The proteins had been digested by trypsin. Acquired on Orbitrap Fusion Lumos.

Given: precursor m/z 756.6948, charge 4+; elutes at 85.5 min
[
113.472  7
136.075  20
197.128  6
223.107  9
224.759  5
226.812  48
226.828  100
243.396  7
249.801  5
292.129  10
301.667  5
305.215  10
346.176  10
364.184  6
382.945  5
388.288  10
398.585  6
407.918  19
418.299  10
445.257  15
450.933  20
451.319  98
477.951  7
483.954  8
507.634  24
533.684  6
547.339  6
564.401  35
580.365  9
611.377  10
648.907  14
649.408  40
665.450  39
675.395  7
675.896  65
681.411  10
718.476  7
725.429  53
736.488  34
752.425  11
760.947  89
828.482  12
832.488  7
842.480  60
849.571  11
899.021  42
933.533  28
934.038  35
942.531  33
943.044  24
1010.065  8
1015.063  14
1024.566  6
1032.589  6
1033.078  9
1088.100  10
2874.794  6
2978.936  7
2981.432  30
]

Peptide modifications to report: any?
Modified: yes (a TMTpro tag on the N-terminus, a TMTpro tag on K5 and a TMTpro tag on K18).

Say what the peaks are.
136.075 [Imm-Y], 292.129 [internal-YQ], 305.215 [cleaved tag], 346.176 [internal-YLS-H2O], 364.184 [internal-YLS], 418.299 [b1], 451.319 [y1], 547.339 [b2], 564.401 [y2], 611.377 [b5++], 665.450 [y3], 675.395 [b3], 675.896 [b6++], 718.476 [y4-H2O], 725.429 [b7++], 736.488 [y4], 760.947 [b8++], 828.482 [y12-H2O++], 842.480 [b9++], 849.571 [y5], 899.021 [b10++], 933.533 [b11-H2O++], 934.038 [b11-H2O++ M+1], 942.531 [b11++], 1015.063 [b12-H2O++], 1088.100 [b13++]

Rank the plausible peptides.
1. [TMTpro]-LEQNK[TMTpro]EVAYLSYQLATIK[TMTpro] | 0.99

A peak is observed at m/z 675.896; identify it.
m/z 675.896 is identified as b6++, representing the first 6 residues (LEQNKE), charge 2+.

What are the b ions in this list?
b1, b2, b3, b5, b6, b7, b8, b9, b10, b11 and b13.